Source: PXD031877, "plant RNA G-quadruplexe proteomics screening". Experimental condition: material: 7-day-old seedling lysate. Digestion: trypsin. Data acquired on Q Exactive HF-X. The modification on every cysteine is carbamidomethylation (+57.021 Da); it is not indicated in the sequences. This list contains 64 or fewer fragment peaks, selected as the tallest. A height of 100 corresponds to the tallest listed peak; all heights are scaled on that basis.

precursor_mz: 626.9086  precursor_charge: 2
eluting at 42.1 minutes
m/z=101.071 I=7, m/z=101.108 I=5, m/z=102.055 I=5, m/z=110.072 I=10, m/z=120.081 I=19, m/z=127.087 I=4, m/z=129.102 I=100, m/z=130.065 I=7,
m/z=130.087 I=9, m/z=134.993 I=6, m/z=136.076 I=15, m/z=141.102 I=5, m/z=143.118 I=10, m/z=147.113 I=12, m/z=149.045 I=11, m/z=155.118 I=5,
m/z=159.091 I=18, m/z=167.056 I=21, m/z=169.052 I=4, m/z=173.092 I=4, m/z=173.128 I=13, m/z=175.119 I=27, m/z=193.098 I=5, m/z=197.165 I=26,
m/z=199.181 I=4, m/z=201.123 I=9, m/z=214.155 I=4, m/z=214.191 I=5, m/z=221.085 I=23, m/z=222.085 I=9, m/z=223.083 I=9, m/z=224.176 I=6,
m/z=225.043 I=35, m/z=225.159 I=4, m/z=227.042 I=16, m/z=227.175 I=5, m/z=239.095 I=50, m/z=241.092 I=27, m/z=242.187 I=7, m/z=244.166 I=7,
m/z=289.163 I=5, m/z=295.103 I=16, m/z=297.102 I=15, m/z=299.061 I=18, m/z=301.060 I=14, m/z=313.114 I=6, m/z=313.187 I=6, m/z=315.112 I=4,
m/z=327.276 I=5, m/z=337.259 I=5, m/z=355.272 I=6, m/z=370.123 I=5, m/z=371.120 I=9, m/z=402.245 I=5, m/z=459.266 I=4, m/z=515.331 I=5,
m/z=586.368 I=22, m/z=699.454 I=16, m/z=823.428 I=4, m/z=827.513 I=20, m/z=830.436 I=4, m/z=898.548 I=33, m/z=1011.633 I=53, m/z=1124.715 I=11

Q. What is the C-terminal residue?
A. R, that is, arginine.

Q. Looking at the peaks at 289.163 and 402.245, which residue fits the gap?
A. Gap 113.082: leucine or isoleucine (L/I), residue mass 113.084.

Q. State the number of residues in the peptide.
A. Residues: 11.

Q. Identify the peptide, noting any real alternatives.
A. KILAQIALLNR (0.99)

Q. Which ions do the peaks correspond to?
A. {"101.071": "imm(Q)", "101.108": "a1+", "175.119": "y1+", "214.191": "a2+", "224.176": "b2-H2O+", "225.159": "b2-NH3+", "242.187": "b2+", "289.163": "y2+", "313.187": "int. LAQ", "327.276": "a3+", "337.259": "b3-H2O+", "355.272": "b3+", "402.245": "y3+", "515.331": "y4+", "586.368": "y5+", "699.454": "y6+", "827.513": "y7+", "898.548": "y8+", "1011.633": "y9+", "1124.715": "y10+"}